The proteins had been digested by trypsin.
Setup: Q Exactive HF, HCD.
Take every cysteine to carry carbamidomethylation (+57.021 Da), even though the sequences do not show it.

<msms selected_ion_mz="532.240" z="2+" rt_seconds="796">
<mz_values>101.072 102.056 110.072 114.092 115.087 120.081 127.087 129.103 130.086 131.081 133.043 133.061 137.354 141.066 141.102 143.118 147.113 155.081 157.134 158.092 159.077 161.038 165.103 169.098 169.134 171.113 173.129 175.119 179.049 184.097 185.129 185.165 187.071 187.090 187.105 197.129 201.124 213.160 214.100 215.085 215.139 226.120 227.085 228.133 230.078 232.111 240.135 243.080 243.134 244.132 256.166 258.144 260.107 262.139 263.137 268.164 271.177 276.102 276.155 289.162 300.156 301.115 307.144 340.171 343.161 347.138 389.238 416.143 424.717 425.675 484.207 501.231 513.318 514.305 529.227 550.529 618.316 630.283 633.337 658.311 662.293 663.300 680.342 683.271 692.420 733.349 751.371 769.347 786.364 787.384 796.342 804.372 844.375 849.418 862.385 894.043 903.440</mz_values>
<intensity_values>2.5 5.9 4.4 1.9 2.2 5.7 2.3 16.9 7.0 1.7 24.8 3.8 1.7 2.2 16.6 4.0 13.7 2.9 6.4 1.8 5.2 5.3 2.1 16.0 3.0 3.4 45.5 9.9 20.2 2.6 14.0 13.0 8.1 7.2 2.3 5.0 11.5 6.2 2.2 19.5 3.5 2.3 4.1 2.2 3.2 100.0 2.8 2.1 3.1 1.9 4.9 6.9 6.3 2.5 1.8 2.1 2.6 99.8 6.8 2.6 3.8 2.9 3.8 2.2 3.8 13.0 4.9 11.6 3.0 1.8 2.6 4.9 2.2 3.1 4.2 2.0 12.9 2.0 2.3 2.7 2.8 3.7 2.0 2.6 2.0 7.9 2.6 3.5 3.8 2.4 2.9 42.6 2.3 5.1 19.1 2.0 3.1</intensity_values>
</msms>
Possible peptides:
#1 CVGENDIEK (0.99)
Modified residues: only the fixed ones; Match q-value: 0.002; Neutral mass: 1062.465 Da
Identified fragments: a2 = 232.111, y7 = 804.372, a1 = 133.043, y1-H2O = 129.103, y1 = 147.113, y5 = 618.316, int. GEND = 416.143, y1-NH3 = 130.086, y2-H2O = 258.144, y2 = 276.155, b2 = 260.107, imm(E) = 102.056, y3 = 389.238, y7-H2O = 786.364, int. NDI = 343.161, y8 = 903.440, int. GEN = 301.115